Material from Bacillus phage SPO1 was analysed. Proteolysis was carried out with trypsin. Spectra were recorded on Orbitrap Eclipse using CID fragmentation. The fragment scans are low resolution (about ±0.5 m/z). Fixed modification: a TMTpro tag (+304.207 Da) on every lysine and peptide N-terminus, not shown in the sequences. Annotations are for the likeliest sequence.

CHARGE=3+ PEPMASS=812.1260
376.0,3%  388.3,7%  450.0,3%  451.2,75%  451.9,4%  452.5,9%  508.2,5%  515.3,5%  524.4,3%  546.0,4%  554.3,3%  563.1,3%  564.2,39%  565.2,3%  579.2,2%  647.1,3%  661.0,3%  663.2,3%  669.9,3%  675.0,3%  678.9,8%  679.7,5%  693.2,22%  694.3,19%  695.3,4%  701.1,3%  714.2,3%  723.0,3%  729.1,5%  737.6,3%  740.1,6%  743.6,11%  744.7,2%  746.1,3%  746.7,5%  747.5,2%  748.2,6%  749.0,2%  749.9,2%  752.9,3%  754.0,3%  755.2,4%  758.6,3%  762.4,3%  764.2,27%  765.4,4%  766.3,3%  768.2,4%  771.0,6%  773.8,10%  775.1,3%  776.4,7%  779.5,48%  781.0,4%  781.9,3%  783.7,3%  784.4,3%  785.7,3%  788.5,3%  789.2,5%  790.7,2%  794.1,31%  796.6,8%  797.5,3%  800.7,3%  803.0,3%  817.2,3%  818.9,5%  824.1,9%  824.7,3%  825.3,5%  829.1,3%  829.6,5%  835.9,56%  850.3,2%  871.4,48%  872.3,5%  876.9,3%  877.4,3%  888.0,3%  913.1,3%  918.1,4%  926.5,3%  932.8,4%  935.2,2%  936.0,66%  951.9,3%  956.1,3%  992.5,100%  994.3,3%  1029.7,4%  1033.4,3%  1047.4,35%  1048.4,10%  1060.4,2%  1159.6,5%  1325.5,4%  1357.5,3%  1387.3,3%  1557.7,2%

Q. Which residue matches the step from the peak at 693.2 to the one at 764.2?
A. The distance between the peaks is 71.0, which fits the residue mass of alanine (A), 71.0.

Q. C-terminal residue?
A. Lysine (K)

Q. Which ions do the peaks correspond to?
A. 451.2 = y1 +K, 564.2 = y2 +L, 693.2 = y3 +E, 764.2 = y4 +A, 877.4 = y5 +I, 1047.4 = b7, 1357.5 = b10 +PNV, 743.6 = b11++ +E, 1557.7 = b12 +A, 779.5 = b12++, 835.9 = b13++ +I, 871.4 = b14++ +A, 936.0 = b15++ +E, 992.5 = b16++ +L, 565.2 = y2 13C, 1048.4 = b7 13C

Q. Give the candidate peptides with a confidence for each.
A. NVGLETEPNVEAIAELK
Probability correct: 99%

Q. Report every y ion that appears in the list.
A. y1, y2, y3, y4 and y5.

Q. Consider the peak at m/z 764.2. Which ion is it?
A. Identity of m/z 764.2: y4 - the last 4 residues (AELK), charge 1+.

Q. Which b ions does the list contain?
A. b7, b10, b11, b12, b13, b14, b15 and b16.

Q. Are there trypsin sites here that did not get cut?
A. No.